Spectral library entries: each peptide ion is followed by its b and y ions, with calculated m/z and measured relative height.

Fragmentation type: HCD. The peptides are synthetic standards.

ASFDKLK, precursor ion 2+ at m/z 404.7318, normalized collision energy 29
147.1128, 30 "y1"
159.0764, 44 "b2"
260.1969, 20 "y2"
325.6972, 40 "y5 2+"
369.2133, 66 "y6 2+"
388.2918, 31 "y3"
421.1718, 4 "b4"
503.3188, 73 "y4"
549.2667, 1 "b5"
650.3872, 100 "y5"
662.3508, 6 "b6"
737.4192, 59 "y6"

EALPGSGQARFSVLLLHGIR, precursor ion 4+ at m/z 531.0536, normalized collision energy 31
175.1190, 6 "y1"
201.0870, 39 "b2"
241.6453, 16 "y4 2+"
288.2030, 2 "y2"
298.1874, 7 "y5 2+"
314.1711, 5 "b3"
345.2245, 16 "y3"
354.7294, 4 "y6 2+"
411.2714, 5 "y7 2+"
482.2834, 34 "y4"
522.9791, 4 "y14 3+"
551.9897, 7 "y15 3+"
570.9969, 23 "y16 3+"
595.3674, 22 "y5"
603.3478, 100 "y17 3+"
641.0425, 1 "y18 3+"
655.9064, 1 "y11 2+"
691.4250, 2 "y12 2+"
708.4515, 14 "y6"
755.4543, 1 "y13 2+"
783.9650, 6 "y14 2+"
821.5356, 6 "y7"
827.4810, 14 "y15 2+"
855.9918, 36 "y16 2+"
904.5181, 2 "y17 2+"
920.6040, 1 "y8"

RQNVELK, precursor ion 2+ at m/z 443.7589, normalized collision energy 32
147.1128, 48 "y1"
249.6428, 4 "b4 2+"
260.1969, 33 "y2"
399.2099, 6 "b3"
498.2783, 15 "b4"
627.3209, 100 "b5"
740.4050, 27 "b6"

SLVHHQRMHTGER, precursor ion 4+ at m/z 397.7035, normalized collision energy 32
175.1190, 49 "y1"
201.1234, 16 "b2"
361.1830, 14 "y3"
384.5211, 16 "y9 3+"
430.2074, 47 "y10 3+"
462.2307, 9 "y4"
495.2585, 10 "b8 2+"
507.7485, 24 "y8 2+"
576.2780, 100 "y9 2+"
599.2896, 12 "y5"
644.8074, 22 "y10 2+"
730.3301, 14 "y6"

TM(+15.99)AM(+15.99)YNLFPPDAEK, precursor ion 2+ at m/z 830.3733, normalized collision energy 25
147.1128, 1 "y1"
249.0903, 8 "b2"
276.1554, 1 "y2"
320.1275, 5 "b3"
347.1925, 3 "y3"
462.2195, 1 "y4"
467.1629, 7 "b4"
559.2722, 6 "y5"
630.2262, 3 "b5"
656.3250, 100 "y6"
706.3317, 2 "y12 2+"
744.2691, 2 "b6"
779.8494, 1 "y13 2+"
803.3934, 17 "y7"
857.3532, 8 "b7"
916.4775, 5 "y8"
1004.4216, 21 "b8"
1030.5204, 8 "y9"
1101.4744, 1 "b9"
1193.5837, 8 "y10"
1340.6191, 3 "y11"
1411.6562, 8 "y12"

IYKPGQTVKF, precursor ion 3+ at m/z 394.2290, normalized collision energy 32
166.0863, 21 "y1"
197.1284, 1 "y3 2+"
277.1547, 7 "b2"
294.1812, 30 "y2"
388.7187, 17 "y7 2+"
393.2496, 6 "y3"
444.2529, 3 "b8 2+"
452.7662, 8 "y8 2+"
494.2973, 8 "y4"
534.2979, 2 "y9 2+"
622.3559, 2 "y5"
679.3774, 10 "y6"
776.4301, 100 "y7"
904.5251, 2 "y8"

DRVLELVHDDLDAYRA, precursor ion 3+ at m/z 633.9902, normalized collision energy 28
246.1561, 1 "y2"
272.1353, 2 "b2"
307.1689, 1 "b5 2+"
363.7109, 2 "b6 2+"
409.2194, 4 "y3"
413.2451, 2 "b7 2+"
480.2565, 26 "y4"
481.7745, 39 "b8 2+"
484.2878, 1 "b4"
538.2438, 100 "y9 2+"
539.2880, 35 "b9 2+"
587.7780, 10 "y10 2+"
595.2834, 23 "y5"
596.8015, 41 "b10 2+"
613.3304, 22 "b5"
644.3200, 11 "y11 2+"
653.3435, 16 "b11 2+"
708.3675, 18 "y6"
708.8413, 2 "y12 2+"
710.8570, 29 "b12 2+"
726.4145, 31 "b6"
746.3755, 9 "b13 2+"
765.3834, 3 "y13 2+"
814.9175, 6 "y14 2+"
823.3945, 23 "y7"
825.4828, 66 "b7"
827.9072, 1 "b14 2+"
938.4214, 46 "y8"
1075.4803, 15 "y9"
1174.5487, 1 "y10"